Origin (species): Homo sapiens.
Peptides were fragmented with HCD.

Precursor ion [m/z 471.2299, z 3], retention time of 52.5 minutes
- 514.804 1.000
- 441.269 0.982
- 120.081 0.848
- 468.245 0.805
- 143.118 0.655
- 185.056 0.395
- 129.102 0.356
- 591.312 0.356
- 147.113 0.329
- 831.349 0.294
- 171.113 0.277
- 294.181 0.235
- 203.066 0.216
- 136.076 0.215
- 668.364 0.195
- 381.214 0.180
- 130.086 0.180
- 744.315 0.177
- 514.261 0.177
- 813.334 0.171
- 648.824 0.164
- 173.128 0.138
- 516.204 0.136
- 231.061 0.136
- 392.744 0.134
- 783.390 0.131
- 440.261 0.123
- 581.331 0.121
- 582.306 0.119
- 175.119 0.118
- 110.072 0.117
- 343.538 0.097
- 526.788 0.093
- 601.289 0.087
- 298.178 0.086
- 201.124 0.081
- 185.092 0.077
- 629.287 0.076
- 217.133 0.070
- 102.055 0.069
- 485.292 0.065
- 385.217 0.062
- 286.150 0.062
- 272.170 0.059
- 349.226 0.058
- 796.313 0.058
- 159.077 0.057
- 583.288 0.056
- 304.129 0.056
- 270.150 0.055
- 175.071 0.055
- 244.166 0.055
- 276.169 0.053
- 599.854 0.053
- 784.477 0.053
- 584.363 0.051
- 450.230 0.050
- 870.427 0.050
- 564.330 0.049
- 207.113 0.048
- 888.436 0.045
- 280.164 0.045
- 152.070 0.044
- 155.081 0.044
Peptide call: DDERIDSLSSFK - 99%
Mods: none
Elemental formula: C59H94N16O24
Precursor error: +3.7 ppm
Explained intensity: 53%
Backbone bonds with an ion: 11 of 11
Protein: Collagen alpha-2(VI) chain (COL6A2, P12110)
Protein positions: 677-688
Annotated peaks:
102.055 → imm(E)
120.081 → imm(F)
129.102 → y1-H2O
130.086 → y1-NH3
147.113 → y1
173.128 → SL-CO internal
175.071 → SS internal
201.124 → SL internal
203.066 → a2
231.061 → b2
276.169 → y2-H2O
286.150 → ER internal
294.181 → y2
381.214 → y3
385.217 → RID internal
450.230 → y4-H2O
468.245 → y4
514.261 → DERI internal
516.204 → b4
526.788 → y9(2+)
581.331 → y5
582.306 → y10-H2O(2+)
591.312 → y10(2+)
629.287 → b5
648.824 → y11(2+)
668.364 → y6
744.315 → b6
783.390 → y7
813.334 → b7-H2O
831.349 → b7